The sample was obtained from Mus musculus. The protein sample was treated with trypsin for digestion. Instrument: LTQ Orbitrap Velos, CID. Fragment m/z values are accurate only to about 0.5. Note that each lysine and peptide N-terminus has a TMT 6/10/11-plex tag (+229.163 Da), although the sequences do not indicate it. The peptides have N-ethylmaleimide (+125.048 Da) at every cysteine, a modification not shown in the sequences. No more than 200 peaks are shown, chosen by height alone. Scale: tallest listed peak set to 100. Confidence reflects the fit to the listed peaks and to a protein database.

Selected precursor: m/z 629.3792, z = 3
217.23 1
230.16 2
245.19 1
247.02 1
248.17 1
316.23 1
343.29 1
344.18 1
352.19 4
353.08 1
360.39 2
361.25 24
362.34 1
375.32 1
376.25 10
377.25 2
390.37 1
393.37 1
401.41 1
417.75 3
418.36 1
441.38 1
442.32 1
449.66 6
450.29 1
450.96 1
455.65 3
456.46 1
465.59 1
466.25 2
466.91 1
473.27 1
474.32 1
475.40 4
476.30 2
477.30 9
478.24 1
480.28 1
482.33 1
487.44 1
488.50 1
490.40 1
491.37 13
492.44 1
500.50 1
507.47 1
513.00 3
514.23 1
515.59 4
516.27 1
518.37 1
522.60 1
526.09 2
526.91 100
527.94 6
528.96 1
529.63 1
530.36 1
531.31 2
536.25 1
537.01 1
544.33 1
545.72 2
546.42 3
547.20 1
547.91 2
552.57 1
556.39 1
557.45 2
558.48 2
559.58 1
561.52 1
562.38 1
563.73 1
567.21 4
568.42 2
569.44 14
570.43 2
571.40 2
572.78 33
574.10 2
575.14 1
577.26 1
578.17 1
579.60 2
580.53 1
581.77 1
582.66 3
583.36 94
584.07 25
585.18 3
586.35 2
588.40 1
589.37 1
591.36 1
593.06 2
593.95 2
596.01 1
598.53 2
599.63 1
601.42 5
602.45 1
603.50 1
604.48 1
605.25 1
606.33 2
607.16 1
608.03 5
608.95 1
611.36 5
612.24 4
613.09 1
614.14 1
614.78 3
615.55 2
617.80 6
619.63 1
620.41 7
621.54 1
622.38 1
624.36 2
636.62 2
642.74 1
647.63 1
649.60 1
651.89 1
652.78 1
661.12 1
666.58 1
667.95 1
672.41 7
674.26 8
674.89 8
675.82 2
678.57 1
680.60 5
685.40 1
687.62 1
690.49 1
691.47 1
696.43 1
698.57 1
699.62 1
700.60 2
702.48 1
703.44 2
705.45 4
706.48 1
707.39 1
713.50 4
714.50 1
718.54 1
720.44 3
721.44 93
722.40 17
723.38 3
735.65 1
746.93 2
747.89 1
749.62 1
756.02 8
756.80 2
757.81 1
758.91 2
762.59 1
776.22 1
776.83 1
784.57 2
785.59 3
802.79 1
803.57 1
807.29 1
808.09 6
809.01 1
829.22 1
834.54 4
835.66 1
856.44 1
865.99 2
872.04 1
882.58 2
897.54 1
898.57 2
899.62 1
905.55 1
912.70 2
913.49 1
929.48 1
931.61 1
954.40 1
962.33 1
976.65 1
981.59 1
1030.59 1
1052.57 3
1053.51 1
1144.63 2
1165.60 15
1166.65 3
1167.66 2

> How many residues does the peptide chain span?
12 residues.

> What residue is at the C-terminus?
Lysine, i.e. K.

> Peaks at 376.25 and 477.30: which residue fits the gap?
Gap 101.05: threonine (T), residue mass 101.05.

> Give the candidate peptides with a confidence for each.
IHWLMAALPFTK
Probability: 99%

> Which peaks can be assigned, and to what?
ion	m/z
y4^2+	361.25
y1	376.25
y1 M+1	377.25
y2	477.30
y2 M+1	478.24
b6^2+	491.37
b7^2+	526.91
b8^2+	583.36
y3	624.36
b10^2+	705.45
y4	721.44
y4 M+1	722.40
b11^2+	756.02
y5	834.54
y5 M+1	835.66
b7	1052.57
b7 M+1	1053.51
b8	1165.60
b8 M+1	1166.65

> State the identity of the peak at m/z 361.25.
Identity of m/z 361.25: y4^2+ - the last 4 residues (PFTK), charge 2+.

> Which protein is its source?
Protein GPR107 (Gpr107, Q8BUV8), residues 293 to 304.

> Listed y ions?
y1, y2, y3, y4 and y5.

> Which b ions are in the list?
b6, b7, b8, b10 and b11.